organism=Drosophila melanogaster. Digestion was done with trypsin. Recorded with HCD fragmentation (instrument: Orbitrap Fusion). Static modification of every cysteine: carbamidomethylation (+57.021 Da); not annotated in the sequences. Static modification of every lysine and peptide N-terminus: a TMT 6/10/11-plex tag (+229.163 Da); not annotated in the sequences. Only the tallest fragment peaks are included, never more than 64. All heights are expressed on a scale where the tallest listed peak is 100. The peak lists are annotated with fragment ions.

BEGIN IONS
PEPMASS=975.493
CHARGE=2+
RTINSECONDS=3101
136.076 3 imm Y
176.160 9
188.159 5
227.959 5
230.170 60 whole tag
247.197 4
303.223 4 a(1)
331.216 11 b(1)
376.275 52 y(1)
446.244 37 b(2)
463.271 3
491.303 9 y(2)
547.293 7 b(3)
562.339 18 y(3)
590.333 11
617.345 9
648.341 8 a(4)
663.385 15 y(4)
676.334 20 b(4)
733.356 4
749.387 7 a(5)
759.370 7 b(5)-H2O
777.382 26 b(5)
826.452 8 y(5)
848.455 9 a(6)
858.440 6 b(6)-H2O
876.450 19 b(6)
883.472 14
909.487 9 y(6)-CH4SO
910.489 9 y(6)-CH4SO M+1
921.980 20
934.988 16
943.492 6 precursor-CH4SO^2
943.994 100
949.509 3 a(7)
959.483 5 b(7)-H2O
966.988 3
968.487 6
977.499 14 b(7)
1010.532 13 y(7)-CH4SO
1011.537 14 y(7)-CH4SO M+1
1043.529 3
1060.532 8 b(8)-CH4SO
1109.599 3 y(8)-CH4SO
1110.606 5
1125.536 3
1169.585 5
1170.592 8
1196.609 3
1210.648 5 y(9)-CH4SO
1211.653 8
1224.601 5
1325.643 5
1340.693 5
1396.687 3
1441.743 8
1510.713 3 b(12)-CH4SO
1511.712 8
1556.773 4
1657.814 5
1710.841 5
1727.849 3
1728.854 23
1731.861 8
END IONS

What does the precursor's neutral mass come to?
1948.971 Da, from (m/z − 1.00728) × 2.

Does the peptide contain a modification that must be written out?
Yes (oxidation on M8).

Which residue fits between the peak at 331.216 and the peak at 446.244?
A gap of 115.028 fits aspartate (D), residue mass 115.027.

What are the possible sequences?
TDTETVTM[Oxidation]YTADK
Match confidence: 0.99
Other candidates: n/a

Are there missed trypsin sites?
The peptide contains none.